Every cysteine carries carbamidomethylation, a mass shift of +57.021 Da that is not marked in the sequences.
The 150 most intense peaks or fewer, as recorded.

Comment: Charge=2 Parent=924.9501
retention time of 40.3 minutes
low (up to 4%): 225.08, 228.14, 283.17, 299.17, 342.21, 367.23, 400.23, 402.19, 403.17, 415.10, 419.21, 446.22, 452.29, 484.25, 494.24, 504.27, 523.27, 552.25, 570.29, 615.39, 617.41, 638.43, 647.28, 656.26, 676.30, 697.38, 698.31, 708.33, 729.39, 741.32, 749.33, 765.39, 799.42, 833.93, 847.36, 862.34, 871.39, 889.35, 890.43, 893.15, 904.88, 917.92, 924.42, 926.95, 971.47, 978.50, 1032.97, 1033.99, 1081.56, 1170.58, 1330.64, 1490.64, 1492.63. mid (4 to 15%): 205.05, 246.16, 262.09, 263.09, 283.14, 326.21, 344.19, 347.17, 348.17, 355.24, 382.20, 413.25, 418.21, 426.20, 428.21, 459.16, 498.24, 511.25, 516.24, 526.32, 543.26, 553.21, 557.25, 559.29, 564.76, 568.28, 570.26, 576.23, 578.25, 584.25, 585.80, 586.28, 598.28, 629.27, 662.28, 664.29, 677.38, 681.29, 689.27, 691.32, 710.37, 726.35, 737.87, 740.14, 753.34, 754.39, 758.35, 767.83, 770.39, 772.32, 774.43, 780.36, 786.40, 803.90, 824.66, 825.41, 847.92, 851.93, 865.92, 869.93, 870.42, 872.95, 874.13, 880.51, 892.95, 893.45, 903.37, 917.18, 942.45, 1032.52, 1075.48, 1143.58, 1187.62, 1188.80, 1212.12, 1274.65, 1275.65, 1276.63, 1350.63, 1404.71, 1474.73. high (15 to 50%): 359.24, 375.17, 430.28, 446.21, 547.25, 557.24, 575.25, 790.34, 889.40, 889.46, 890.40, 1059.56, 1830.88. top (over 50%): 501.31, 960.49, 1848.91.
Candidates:
1. M[+15.9949]GGIAESQVADCIAAIAR: almost certain
Formula: C75H129N23O27S2 | Precursor mass error: -0.7 ppm | Explained intensity: 47% | Cleavages seen: 12 of 17 | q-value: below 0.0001 | Species: Caulobacter vibrioides | Residues the ladder does not order: M1-G3, C12-I13, I16-R18
Assignments: b3 (262.09) | y3-NH3 (342.21) | a4 (347.17) | y3 (359.24) | b4 (375.17) | b5-CH4SO (382.20) | y4-NH3 (413.25) | a5 (418.21) | y4 (430.28) | b5 (446.21) | y5 (501.31) | b6-CH4SO (511.25) | a6 (547.25) | b6-H2O (557.24) | b6 (575.25) | y11-NH3^2 (585.80) | b7-CH4SO (598.28) | b7 (662.28) | y14^2 (737.87) | b8-H2O (772.32) | y7 (774.43) | b8 (790.34) | b9-CH4SO (825.41) | b9-H2O (871.39) | b9 (889.40) | y8 (889.46) | b9 isotope (890.40) | precursor-CH4SO^2 (892.95) | precursor-CH4SO^2 isotope (893.45) | b10-H2O (942.45) | y9 (960.49) | y10 (1059.56) | b11 (1075.48) | y11-NH3 (1170.58) | y11 (1187.62) | y12 (1274.65) | y12 isotope (1275.65) | y14 (1474.73) | b15 (1490.64)

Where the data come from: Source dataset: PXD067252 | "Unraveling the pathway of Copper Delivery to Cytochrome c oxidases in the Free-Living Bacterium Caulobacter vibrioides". Taxonomy: Caulobacter vibrioides NA1000. Experimental condition: strain: NA1000; material: whole cells. Cleavage enzyme: trypsin. Run on timsTOF Pro.